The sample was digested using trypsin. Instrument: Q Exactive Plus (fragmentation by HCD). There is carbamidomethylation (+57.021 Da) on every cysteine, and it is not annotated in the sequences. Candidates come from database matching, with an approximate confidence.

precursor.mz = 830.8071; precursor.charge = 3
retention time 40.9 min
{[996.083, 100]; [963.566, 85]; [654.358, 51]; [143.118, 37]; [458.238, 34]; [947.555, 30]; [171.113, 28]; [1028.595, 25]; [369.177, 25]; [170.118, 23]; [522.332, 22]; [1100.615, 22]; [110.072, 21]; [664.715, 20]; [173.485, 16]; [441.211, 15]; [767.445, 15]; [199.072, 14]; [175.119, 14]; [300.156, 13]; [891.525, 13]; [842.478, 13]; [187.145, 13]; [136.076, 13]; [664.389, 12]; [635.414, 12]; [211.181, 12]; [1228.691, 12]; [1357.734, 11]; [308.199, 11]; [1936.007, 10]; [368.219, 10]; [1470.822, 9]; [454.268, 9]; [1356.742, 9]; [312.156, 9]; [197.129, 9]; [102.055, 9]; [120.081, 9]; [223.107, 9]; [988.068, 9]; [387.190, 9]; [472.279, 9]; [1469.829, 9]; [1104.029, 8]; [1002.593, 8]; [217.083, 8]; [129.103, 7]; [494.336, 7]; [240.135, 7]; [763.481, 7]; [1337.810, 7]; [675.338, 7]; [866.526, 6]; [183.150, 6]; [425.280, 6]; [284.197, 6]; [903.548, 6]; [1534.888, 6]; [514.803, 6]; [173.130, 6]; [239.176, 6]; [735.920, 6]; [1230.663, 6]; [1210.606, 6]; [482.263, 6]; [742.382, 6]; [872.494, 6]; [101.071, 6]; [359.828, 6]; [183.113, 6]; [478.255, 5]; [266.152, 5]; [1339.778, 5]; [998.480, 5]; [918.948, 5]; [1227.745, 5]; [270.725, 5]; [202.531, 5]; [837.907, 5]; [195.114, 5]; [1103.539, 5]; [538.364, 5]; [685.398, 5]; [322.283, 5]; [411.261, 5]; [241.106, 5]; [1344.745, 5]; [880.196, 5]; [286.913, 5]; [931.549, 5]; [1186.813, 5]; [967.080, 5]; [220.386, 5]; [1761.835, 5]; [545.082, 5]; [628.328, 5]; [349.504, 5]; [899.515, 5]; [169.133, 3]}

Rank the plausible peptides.
GLESLPPLK(hib)LQQHPVLPVPGER (0.90)

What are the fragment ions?
y17^2	996.083
y9	963.566
y6	654.358
a2	143.118
y4	458.238
y16^2	947.555
b2	171.113
b4-H2O	369.177
int. PPLK(hib)	522.332
y10	1100.615
imm. H	110.072
y4-NH3	441.211
y7	767.445
int. ES-H2O	199.072
y1	175.119
b3	300.156
y14^2	842.478
int. PPLK(hib)L	635.414
y11	1228.691
y12+i	1357.734
int. LPP	308.199
y13+i	1470.822
y12	1356.742
int. PV	197.129
imm. E	102.055
b4	387.190
y13	1469.829
int. ES	217.083
y8	866.526
int. PLK(hib)	425.280
b5-H2O	482.263
imm. Q	101.071
int. PP	195.114
int. PLK(hib)L	538.364
int. PV-CO	169.133

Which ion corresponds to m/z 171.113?
The peak at m/z 171.113 comes from b2, that is, the first 2 residues (GL), charge 1+.

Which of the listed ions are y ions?
y1, y4, y6, y7, y8, y9, y10, y11, y12, y13, y14, y16 and y17.